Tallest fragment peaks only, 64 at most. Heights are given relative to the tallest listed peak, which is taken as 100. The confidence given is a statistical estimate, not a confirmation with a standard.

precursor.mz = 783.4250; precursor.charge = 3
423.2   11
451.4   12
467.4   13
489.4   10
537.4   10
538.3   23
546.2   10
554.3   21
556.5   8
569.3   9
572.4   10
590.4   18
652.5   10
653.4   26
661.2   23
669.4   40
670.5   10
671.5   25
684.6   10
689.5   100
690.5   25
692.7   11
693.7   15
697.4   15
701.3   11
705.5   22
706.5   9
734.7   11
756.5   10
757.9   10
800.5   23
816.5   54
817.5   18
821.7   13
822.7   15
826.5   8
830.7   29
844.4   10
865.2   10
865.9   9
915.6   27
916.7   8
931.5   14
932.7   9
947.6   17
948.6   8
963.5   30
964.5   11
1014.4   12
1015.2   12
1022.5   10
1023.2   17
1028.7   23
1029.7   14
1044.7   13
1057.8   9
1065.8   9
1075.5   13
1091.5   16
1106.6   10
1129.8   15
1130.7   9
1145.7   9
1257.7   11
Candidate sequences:
1. [iTRAQ8plex]-ALTVPELTQQM[Dioxidation]FDSK[iTRAQ8plex]	0.90
Modifications: an iTRAQ 8-plex tag on the N-terminus, dioxidation on M11 and an iTRAQ 8-plex tag on K15
Chemical formula: C89[13C]14H170N24[15N]2O33S
Theoretical neutral mass: 2347.2555 Da
Precursor mass error: -1.0 ppm
Explained intensity: 49%
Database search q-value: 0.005
Measured neutral mass: 2347.253 Da
Stretches of unproven order: A1-L2, P5-E6
Annotation:
y1: 451.4
b2: 489.4
y2: 538.3
b8-H2O²⁺: 556.5
b3-H2O: 572.4
b3: 590.4
y3: 653.4
y8²⁺: 661.2
b4-H2O: 671.5
b10-H2O²⁺: 684.6
b4: 689.5
b4 13C: 690.5
b10²⁺: 693.7
y4: 800.5
y11²⁺: 830.7
b6: 915.6
b6 13C: 916.7
y5: 963.5
y5 13C: 964.5
b7: 1028.7
b7 13C: 1029.7
y6: 1091.5
b8: 1129.8
b8 13C: 1130.7
b9: 1257.7

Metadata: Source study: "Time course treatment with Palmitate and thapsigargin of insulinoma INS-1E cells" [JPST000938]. Material from Rattus rattus was analysed. Sample conditions: material: INS-1E insulinoma cells; strain: INS-1E. The digesting enzyme was trypsin. Mass spectrometer: LTQ Orbitrap Velos. Fragmentation method: CID. Expect fragment mass errors of up to 0.5 m/z.